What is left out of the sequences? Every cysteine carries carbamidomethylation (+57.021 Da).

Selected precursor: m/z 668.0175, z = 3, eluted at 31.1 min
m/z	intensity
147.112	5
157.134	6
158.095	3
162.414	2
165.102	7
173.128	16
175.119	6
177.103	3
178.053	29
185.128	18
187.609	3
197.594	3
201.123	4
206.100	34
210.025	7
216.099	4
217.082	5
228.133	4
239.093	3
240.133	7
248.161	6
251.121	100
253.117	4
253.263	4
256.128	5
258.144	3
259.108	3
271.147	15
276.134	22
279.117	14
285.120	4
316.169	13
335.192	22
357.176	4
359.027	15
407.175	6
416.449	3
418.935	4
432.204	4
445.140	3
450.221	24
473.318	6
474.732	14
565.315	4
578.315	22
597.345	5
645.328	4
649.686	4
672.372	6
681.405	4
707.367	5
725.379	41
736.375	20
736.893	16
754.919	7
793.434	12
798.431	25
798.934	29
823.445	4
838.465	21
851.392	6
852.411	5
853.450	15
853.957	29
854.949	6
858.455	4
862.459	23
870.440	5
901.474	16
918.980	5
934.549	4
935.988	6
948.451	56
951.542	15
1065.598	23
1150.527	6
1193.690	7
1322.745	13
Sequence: MFQSSVEKNLLFKDSTK - 0.99
Elemental formula: C89H144N22O28S | Theoretical neutral mass: 2001.0241 Da | Precursor error: +3.3 ppm | Matched intensity: 54% | Residues whose order the peaks leave open: S5-V6
Explained peaks: 147.112 y1 | 216.099 internal QS | 228.133 internal NL | 240.133 internal EK-18 | 248.161 y2 | 251.121 a2 | 258.144 internal EK | 276.134 internal FQ | 279.117 b2 | 335.192 y3 | 407.175 b3 | 432.204 y4-18 | 450.221 y4 | 578.315 y5 | 597.345 y10^2 | 707.367 y6-18 | 725.379 y6 | 754.919 y13^2 | 798.431 y14^2 | 798.934 y14^2 iso1 | 838.465 y7 | 853.450 y15-18^2 | 853.957 y15-17^2 | 862.459 y15^2 | 935.988 y16^2 | 951.542 y8 | 1065.598 y9 | 1193.690 y10 | 1322.745 y11

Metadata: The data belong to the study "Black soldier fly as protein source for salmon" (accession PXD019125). The sample is from Salmo salar. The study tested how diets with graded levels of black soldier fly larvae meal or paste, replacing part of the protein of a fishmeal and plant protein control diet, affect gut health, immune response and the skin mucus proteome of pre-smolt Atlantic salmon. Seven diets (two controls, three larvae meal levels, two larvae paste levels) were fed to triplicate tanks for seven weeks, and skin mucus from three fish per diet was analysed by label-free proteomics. Experimental condition: material: skin mucus; time: 7 weeks of feeding. Proteins were subjected to digestion with trypsin. Instrument: Q Exactive, HCD.